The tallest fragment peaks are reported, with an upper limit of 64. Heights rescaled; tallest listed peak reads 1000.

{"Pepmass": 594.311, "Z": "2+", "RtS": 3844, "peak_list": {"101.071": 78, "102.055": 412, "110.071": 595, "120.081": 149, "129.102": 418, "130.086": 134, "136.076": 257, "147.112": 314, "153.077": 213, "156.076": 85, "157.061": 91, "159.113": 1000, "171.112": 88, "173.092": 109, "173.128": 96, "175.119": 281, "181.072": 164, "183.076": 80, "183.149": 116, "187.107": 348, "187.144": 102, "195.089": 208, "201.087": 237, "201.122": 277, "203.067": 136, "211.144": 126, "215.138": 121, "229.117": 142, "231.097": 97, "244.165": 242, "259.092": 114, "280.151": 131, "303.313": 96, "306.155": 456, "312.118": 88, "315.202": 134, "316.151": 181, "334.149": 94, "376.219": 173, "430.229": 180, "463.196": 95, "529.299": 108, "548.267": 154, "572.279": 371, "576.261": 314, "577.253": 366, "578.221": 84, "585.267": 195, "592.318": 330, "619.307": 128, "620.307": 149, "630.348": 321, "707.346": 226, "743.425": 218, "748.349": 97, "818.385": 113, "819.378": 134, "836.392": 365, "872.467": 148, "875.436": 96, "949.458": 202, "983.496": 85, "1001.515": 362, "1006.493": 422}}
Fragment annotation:
147.112 → y1 +K
244.165 → y2 +P
315.202 → y3 +A
430.229 → y4 +D
529.299 → y5 +V
630.348 → y6 +T
743.425 → y7 +I
872.467 → y8 +E
1001.515 → y9 +E
187.107 → b2 +SV
316.151 → b3 +E
129.102 → y1-H2O
130.086 → y1-NH3
983.496 → y9-H2O
159.113 → a2
102.055 → immonium E
Best hit: SVEEITVDAPK - 99%
Molecular formula: C51H86N12O20
Calculated monoisotopic mass: 1186.6081 Da
Bonds covered: 9 of 10
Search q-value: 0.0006
Neutral mass: 1186.607 Da
Termini: one end was not made by the enzyme

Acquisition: The proteins were cleaved with trypsin. The technique used to fragment the peptides was HCD.